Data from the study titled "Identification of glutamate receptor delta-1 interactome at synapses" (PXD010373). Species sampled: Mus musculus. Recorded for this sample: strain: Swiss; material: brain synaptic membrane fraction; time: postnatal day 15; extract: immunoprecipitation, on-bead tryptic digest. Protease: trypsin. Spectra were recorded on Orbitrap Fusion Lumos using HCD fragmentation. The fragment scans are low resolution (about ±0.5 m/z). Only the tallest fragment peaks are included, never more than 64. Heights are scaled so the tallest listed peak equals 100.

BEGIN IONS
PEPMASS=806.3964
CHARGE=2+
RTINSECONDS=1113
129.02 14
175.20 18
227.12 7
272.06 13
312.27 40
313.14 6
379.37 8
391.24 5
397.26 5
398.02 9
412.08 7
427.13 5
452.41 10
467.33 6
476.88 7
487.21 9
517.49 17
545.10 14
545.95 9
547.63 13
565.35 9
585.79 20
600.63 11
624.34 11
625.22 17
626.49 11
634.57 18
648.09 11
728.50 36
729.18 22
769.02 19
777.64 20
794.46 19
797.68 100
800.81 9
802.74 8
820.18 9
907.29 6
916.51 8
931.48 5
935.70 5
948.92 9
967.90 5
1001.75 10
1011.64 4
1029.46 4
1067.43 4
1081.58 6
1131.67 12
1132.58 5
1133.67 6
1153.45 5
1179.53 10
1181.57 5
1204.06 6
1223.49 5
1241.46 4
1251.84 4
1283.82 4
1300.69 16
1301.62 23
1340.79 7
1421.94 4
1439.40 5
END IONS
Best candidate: RDSLEEGELRDHR
Chance of being right: 0.99
Mods: none; Formula: C64H106N24O25; Mass error: +1.3 ppm; Matched intensity: 36%; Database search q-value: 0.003; Protein: Cyclin-dependent kinase 11B (Cdk11b, P24788); Residues: 45-57; Neutral mass: 1610.778 Da; Stretches of unproven order: S3-E8
Marked peaks:
129.02 → a1
175.20 → y1
272.06 → b2
312.27 → y2
427.13 → y3
565.35 → y4-H2O
728.50 → y12++
797.68 → precursor-H2O++
916.51 → b8
1029.46 → b9
1283.82 → b11-NH3
1300.69 → b11
1340.79 → y11